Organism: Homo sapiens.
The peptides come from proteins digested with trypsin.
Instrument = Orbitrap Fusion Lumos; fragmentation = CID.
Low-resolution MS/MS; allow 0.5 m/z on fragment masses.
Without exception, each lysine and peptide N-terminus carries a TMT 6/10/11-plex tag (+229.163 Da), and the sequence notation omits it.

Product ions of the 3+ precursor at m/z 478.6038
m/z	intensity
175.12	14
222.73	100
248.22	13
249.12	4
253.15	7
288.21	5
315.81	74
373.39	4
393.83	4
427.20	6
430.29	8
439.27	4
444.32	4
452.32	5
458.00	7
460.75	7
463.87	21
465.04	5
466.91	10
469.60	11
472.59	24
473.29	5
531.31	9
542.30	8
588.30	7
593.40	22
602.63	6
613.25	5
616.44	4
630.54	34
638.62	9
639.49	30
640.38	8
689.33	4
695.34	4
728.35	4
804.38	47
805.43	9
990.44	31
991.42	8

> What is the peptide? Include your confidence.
{"TVTGTDADLRR": "secure, 99%"}

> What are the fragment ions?
175.12 y1, 222.73 y3 2+, 315.81 y5 2+, 373.39 y6 2+, 393.83 b6-H2O 2+, 427.20 y3-NH3, 430.29 b2, 444.32 y3, 452.32 y8 2+, 472.59 prec-H2O 3+, 531.31 b3, 542.30 y4-NH3, 588.30 b4, 630.54 b10 2+, 689.33 b5, 728.35 y6-NH3, 804.38 b6, 805.43 b6 13C, 990.44 b8, 991.42 b8 13C

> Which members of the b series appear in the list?
b2, b3, b4, b5, b6, b8 and b10.

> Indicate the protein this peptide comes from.
Transcription initiation factor TFIID subunit 1-like (TAF1L, Q8IZX4), residues 1006 to 1016 (shared; other genes: 1).

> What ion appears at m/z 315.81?
It is y5 2+ at m/z 315.81: the last 5 residues (ADLRR), charge 2+.